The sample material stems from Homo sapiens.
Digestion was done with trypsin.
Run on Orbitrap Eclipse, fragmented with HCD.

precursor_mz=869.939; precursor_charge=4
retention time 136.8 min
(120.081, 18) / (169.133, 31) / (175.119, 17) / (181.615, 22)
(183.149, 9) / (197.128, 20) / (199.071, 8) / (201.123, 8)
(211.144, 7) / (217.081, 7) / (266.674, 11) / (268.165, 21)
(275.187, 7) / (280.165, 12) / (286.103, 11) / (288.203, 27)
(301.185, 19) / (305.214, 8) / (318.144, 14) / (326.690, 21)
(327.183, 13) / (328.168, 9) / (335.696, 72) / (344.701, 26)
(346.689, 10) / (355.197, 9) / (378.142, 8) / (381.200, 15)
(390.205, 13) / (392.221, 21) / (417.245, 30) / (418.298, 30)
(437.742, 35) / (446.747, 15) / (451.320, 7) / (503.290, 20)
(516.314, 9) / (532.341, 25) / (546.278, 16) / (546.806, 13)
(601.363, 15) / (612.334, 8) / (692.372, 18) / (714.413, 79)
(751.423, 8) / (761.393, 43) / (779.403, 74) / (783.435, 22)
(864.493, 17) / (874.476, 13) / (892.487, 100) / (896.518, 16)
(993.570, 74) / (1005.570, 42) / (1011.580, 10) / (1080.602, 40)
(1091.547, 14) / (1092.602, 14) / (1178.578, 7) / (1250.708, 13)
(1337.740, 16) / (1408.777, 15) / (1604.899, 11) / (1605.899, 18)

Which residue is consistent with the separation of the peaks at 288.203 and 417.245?
The distance between the peaks is 129.042, which fits the residue mass of glutamate (E), 129.043.

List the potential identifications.
[TMTpro]-LNC[Carbamidomethyl]SLLSSESTFMPVASGLSPLS[Phospho]PTVELR
Estimated probability: 0.99

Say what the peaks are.
175.119: y1
288.203: y2
417.245: y3
516.314: y4
714.413: y6
1091.547: y9
546.278: y9++
1178.578: y10
418.298: b1
532.341: b2
692.372: b3
779.403: b4
892.487: b5
1005.570: b6
1092.602: b7
783.435: y7-H3PO4
392.221: y7-H3PO4++
896.518: y8-H3PO4
993.570: y9-H3PO4
1080.602: y10-H3PO4
1250.708: y12-H3PO4
1337.740: y13-H3PO4
1408.777: y14-H3PO4
1604.899: y16-H3PO4
761.393: b4-H2O
874.476: b5-H2O
864.493: a5
169.133: PV-CO internal
183.149: PL-CO internal
197.128: PV internal
199.071: SE-H2O internal
201.123: SL internal
211.144: PL internal
217.081: SE internal
268.165: PVA internal
328.168: MPV internal
355.197: PVAS internal
378.142: PLS[Phospho] internal
120.081: imm. F
305.214: cleaved tag
1605.899: y16-H3PO4 13C

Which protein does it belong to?
Centrosomal protein of 97 kDa (CEP97, Q8IW35), residues 394 to 422.

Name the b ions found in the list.
b1, b2, b3, b4, b5, b6 and b7.

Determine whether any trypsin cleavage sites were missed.
No missed sites.

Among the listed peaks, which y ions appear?
y1, y2, y3, y4, y6, y9 and y10.